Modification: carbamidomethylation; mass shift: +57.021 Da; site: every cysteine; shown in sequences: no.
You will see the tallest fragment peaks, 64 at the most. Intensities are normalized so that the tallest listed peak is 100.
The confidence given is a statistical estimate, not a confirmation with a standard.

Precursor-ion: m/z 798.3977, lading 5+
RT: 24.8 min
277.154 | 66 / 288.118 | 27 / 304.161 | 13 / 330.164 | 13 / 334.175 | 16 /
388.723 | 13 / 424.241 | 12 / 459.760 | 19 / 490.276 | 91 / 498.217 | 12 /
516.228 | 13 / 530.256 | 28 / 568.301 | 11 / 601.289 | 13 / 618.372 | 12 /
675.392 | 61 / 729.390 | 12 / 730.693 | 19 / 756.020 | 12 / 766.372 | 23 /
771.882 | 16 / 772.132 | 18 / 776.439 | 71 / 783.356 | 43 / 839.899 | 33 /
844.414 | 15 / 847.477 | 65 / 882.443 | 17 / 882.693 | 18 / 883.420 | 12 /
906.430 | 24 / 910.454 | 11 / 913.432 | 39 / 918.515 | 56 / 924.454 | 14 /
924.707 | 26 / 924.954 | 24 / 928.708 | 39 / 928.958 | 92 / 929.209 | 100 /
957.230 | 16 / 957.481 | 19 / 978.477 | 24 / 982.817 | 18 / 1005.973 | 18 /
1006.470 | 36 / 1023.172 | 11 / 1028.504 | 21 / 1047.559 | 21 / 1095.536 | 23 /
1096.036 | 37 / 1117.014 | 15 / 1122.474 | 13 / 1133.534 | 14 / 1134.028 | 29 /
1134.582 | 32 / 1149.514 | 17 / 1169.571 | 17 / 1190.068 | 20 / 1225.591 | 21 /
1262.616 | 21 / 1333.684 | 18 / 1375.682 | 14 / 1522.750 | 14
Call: YLGETIDIHGGGPDLIFPHHENEIAQSEAATGKPFAR (probable, 90%)
Modifications: none; Elemental formula: C178H267N49O56; Precursor mass error: -0.8 ppm; Bond coverage: 15 of 36; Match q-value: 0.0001; Protein match: Cysteine--tRNA ligase (cysS, F4LRF8); Order taken from the database: Y1-L2, E4-I8, G10-F17, P18-H19, H20-I24, A25-Q26, P34-R37
Ion assignments: b2 277.154; int(GET) 288.118; int(TID) 330.164; b3 334.175; y7^2 388.723; y8^2 424.241; y9^2 459.760; y4 490.276; y5 618.372; y6 675.392; y20^3 730.693; y7 776.439; y8 847.477; y9 918.515; y18^2 978.477; y28^3 982.817; y29^3 1028.504; y10 1047.559; y20^2 1095.536; y20^2 13C 1096.036; y11 1134.582; y13 1333.684

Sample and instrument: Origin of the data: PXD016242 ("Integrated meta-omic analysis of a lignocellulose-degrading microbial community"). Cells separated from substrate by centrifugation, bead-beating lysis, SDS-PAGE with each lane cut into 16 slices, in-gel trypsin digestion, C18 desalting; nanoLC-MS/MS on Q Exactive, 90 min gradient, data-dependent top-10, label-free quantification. Conditions of this sample: organism: SEM1b microbial consortium (Ruminiclostridium thermocellum, Coprothermobacter proteolyticus, Methanothermobacter thermautotrophicus and others); material: cells from culture; medium: spruce cellulose medium; time: 18 h. Digestion: trypsin. Data were collected with HCD fragmentation on Q Exactive.